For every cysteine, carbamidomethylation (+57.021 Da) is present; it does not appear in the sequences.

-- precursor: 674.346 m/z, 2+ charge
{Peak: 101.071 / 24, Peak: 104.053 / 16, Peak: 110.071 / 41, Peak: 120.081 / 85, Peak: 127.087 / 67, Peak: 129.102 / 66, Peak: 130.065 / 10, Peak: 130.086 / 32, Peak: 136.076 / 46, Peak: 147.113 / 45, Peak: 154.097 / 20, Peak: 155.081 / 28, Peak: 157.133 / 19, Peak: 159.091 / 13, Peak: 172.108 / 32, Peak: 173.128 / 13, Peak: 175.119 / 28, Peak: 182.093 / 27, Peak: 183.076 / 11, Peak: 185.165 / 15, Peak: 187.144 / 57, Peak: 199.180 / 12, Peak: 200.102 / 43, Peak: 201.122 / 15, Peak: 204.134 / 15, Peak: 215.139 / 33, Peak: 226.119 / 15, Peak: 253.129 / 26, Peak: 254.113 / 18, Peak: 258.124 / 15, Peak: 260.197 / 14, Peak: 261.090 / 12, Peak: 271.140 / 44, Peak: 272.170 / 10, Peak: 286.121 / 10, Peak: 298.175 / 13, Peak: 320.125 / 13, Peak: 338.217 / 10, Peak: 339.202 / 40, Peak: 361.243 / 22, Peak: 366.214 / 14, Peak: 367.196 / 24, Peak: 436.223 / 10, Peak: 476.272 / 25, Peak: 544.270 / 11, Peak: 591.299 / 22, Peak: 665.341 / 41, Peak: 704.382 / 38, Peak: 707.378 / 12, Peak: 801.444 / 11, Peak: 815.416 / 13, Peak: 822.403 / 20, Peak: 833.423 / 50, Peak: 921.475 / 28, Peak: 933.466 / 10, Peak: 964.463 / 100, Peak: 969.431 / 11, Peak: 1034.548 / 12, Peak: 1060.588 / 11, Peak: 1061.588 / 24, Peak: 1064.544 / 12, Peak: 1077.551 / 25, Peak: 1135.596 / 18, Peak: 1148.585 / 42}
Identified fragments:
| m/z | ion |
|---|---|
| 964.463 | y8 |
| 129.102 | y1-H2O |
| 187.144 | int(TL-CO) |
| 833.423 | y7 |
| 147.113 | y1 |
| 271.140 | b3 |
| 200.102 | b2 |
| 1148.585 | y10 |
| 665.341 | parent-H2O²⁺ |
| 704.382 | y6 |
| 215.139 | int(TL) |
| 130.086 | y1-NH3 |
| 172.108 | a2 |
| 182.093 | b2-H2O |
| 253.129 | b3-H2O |
| 476.272 | y4 |
| 1077.551 | y9 |
| 367.196 | b4-NH3 |
| 101.071 | a1 |
| 361.243 | y3 |
| 591.299 | y5 |
| 254.113 | b3-NH3 |
| 104.053 | imm M |
| 366.214 | b4-H2O |
| 260.197 | y2 |
| 815.416 | y7-H2O |
| 261.090 | int(ME) |
| 183.076 | b2-NH3 |
| 969.431 | b9-H2O |
Leading candidate: QAAIMELDDTLK
How sure: confident
Mods: none
Chemical formula: C57H98N14O21S
Calculated monoisotopic mass: 1346.6752 Da
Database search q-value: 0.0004
Precursor neutral mass: 1346.677 Da
Order taken from the database: Q1-A2

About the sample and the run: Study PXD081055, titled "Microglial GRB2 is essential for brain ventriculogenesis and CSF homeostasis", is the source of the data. Sample: Mus musculus. Sample details: material: whole brain; genotype: microglia-specific Grb2 knockout (Cx3cr1-Cre Grb2 fl/fl); health: hydrocephalus. Protease: trypsin. Instrument: Q Exactive Plus; fragmentation: HCD.